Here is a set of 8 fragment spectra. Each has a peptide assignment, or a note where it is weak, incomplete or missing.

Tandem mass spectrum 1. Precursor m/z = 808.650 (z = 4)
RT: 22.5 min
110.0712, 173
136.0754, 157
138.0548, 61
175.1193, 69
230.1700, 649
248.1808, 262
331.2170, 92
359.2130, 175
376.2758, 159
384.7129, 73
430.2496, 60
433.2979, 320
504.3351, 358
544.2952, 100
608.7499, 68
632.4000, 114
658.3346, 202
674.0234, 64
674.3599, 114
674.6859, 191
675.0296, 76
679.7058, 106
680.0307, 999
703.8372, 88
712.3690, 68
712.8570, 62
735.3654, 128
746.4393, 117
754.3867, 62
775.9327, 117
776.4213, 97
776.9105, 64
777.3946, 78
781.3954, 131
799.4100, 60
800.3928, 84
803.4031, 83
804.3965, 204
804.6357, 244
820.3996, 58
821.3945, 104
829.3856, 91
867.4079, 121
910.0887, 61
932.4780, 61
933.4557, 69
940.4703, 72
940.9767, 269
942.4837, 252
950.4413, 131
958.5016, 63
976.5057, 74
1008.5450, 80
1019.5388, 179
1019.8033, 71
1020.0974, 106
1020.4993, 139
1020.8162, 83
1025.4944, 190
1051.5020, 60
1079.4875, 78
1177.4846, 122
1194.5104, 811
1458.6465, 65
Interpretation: no peptide assigned
Neutral mass: 3230.571 Da

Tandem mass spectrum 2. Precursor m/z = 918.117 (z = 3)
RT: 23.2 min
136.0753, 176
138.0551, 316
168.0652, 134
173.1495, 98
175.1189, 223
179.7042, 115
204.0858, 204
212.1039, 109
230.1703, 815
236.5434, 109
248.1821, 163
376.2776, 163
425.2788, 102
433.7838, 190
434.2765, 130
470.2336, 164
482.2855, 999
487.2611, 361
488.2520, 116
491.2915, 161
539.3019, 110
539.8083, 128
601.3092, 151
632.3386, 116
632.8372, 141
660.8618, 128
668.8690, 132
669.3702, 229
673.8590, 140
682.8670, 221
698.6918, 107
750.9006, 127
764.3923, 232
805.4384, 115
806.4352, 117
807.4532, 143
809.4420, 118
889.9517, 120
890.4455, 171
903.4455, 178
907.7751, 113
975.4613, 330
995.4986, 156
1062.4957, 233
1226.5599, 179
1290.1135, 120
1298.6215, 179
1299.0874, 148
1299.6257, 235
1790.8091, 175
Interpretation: (tmt)-FNK(tmt)N(deam)NEGTYYSPNYNPQSR, leaning; else (tmt)-FN(deam)K(tmt)NNEGTYYSPNYNPQSR, doubtful
Neutral mass: 2751.329 Da
Fragment ions (best match):
175.1189  y1
487.2611  y4
601.3092  y5
975.4613  y8
1062.4957  y9
482.2855  b4++
539.3019  b5++
632.3386  b7++
682.8670  b8++
764.3923  b9++
470.2336  y4-NH3
673.8590  b8-H2O++
136.0753  immonium Y
230.1703  whole tag
539.8083  b5++ M+1
632.8372  b7++ M+1

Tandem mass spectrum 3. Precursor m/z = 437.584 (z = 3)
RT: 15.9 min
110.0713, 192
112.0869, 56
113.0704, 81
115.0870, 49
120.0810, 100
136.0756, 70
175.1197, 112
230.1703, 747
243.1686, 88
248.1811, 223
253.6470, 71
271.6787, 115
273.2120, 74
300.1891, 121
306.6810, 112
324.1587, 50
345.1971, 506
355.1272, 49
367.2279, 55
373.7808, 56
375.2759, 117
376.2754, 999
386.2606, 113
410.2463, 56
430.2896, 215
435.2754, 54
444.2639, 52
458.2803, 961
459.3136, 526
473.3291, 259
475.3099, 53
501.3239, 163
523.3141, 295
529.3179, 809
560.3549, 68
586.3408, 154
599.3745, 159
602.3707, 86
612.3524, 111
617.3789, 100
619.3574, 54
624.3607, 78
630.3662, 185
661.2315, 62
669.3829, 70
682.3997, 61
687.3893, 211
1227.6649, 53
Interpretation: (tmt)-DLATGTM(ox)K(tmt), confident
Calculated mass: 1309.7317 Da; Share of listed intensity explained: 68%; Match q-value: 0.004; Neutral mass: 1309.730 Da
Fragment ions:
376.2754  y1
523.3141  y2
624.3607  y3
345.1971  b1
458.2803  b2
529.3179  b3
630.3662  b4
687.3893  b5
459.3136  y2-CH4SO
253.6470  y2-NH3++
617.3789  y4-CH4SO
612.3524  b4-H2O
669.3829  b5-H2O
430.2896  a2
501.3239  a3
602.3707  a4
230.1703  whole tag

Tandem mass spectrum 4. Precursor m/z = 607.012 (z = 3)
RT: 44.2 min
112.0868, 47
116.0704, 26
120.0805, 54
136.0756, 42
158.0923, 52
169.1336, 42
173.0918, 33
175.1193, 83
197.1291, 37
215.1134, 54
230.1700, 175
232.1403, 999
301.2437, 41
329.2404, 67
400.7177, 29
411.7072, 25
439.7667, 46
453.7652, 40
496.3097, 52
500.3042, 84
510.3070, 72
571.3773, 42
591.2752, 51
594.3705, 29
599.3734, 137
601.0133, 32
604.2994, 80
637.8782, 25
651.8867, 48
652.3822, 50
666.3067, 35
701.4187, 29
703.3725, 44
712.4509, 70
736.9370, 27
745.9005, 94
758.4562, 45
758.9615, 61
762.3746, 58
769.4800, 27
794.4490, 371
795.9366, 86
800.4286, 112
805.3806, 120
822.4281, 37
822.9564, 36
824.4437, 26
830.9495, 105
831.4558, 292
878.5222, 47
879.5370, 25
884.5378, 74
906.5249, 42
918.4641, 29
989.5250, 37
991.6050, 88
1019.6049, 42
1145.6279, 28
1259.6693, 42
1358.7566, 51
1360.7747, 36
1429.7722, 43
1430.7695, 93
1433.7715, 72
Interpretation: no confident match
Neutral mass: 1818.014 Da

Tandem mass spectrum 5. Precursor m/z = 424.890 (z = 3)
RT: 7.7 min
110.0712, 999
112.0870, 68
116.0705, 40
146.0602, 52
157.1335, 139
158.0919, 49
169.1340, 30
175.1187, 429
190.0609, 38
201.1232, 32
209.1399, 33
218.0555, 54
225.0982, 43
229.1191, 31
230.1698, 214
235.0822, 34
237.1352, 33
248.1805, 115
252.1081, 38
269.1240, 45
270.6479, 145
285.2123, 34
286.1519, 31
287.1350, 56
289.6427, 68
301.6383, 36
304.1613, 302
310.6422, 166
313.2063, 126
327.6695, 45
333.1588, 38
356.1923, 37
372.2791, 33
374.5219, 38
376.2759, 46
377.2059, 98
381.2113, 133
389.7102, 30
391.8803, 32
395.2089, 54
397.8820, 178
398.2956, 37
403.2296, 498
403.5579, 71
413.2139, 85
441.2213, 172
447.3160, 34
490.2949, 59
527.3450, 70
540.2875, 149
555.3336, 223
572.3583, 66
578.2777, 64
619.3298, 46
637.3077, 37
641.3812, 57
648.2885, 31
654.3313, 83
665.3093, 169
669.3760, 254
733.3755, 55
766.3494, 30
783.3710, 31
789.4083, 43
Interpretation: (tmt)-M(ox)LENHVER, confident
Calculated mass: 1271.6495 Da; Share of listed intensity explained: 62%; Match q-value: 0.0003; Neutral mass: 1271.648 Da
Fragment ions:
175.1187  y1
304.1613  y2
403.2296  y3
540.2875  y4
270.6479  y4++
654.3313  y5
327.6695  y5++
783.3710  y6
377.2059  b1
619.3298  b3
733.3755  b4
158.0919  y1-NH3
286.1519  y2-H2O
287.1350  y2-NH3
637.3077  y5-NH3
766.3494  y6-NH3
555.3336  b3-CH4SO
669.3760  b4-CH4SO
403.5579  p-CH4SO+++
201.1232  int VE-CO
209.1399  int HV-CO
229.1191  int VE
237.1352  int HV
252.1081  int NH
110.0712  immonium H
112.0870  immonium R-NH3
230.1698  whole tag

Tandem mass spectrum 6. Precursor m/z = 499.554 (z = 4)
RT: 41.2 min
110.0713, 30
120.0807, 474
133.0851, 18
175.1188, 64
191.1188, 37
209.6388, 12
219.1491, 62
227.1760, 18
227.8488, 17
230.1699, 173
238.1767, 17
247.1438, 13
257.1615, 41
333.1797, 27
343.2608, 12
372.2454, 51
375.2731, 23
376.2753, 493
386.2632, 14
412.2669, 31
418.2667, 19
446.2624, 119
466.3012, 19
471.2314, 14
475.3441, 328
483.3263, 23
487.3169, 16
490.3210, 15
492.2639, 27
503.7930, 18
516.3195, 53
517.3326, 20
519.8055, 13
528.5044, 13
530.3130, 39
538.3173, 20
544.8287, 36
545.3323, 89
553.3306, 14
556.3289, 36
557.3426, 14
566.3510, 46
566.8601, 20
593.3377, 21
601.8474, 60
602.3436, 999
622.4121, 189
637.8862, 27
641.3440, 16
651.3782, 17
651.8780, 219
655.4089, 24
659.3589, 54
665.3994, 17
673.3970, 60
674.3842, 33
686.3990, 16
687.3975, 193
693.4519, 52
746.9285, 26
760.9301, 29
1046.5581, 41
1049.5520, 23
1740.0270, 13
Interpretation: (tmt)-CLVEK(tmt)GDVAFVK(tmt), confident
Calculated mass: 1994.1843 Da; Share of listed intensity explained: 78%; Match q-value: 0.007; Neutral mass: 1994.187 Da
Fragment ions:
376.2753  y1
475.3441  y2
238.1767  y2++
622.4121  y3
693.4519  y4
333.1797  b1
446.2624  b2
545.3323  b3
516.3195  b5++
544.8287  b6++
602.3436  b7++
651.8780  b8++
687.3975  b9++
760.9301  b10++
593.3377  b7-H2O++
418.2667  a2
517.3326  a3
219.1491  int FV-CO
247.1438  int FV
530.3130  int K(tmt)GD
659.3589  int EK(tmt)GD
120.0807  immonium F
230.1699  whole tag

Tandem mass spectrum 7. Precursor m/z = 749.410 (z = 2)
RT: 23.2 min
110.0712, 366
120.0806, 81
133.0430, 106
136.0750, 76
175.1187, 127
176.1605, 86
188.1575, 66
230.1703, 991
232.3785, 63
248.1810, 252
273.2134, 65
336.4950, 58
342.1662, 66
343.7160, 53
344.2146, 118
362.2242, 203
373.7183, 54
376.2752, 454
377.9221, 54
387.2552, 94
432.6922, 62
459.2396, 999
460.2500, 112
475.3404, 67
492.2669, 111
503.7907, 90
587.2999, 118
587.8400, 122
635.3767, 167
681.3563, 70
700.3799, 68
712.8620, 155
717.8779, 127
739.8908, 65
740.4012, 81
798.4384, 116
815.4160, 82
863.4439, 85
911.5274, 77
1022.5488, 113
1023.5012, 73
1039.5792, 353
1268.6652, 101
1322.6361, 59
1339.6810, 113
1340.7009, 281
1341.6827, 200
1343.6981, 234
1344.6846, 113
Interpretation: (tmt)-GGN(deam)QLYC(cam)VK(tmt), confident
Calculated mass: 1496.8063 Da; Share of listed intensity explained: 51%; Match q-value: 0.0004; Neutral mass: 1496.805 Da
Fragment ions:
376.2752  y1
475.3404  y2
635.3767  y3
798.4384  y4
911.5274  y5
1039.5792  y6
344.2146  b2
459.2396  b3
587.2999  b4
700.3799  b5
863.4439  b6
1022.5488  y6-NH3
740.4012  p-H2O++
133.0430  immonium C(cam)
136.0750  immonium Y
230.1703  whole tag

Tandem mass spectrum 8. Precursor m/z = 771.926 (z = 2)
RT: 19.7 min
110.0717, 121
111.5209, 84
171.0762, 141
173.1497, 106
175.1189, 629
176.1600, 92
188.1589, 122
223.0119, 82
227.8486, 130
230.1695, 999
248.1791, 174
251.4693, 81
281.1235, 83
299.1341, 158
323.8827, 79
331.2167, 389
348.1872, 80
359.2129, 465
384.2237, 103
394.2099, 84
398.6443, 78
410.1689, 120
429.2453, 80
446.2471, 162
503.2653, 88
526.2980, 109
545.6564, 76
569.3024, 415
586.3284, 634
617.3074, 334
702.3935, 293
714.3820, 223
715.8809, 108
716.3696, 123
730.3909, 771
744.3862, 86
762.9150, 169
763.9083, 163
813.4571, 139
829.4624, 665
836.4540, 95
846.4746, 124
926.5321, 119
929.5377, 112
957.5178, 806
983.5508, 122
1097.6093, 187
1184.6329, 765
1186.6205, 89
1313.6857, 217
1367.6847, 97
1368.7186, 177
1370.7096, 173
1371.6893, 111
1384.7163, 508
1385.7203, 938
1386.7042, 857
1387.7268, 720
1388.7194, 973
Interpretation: (tmt)-ESGGGLVQPGGSLR, confident
Calculated mass: 1541.8365 Da; Share of listed intensity explained: 54%; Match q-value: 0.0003; Neutral mass: 1541.837 Da
Fragment ions:
175.1189  y1
586.3284  y6
714.3820  y7
813.4571  y8
926.5321  y9
983.5508  y10
1097.6093  y12
1184.6329  y13
359.2129  b1
446.2471  b2
503.2653  b3
617.3074  b5
730.3909  b6
829.4624  b7
957.5178  b8
1368.7186  b13
569.3024  y6-NH3
331.2167  a1
702.3935  a6
762.9150  p-H2O++
299.1341  int PGGS
230.1695  whole tag

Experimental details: The biological material was derived from Homo sapiens. The sample: material: vitreous humor. The digestion used trypsin. Instrument: Orbitrap Exploris 480; fragmentation: HCD.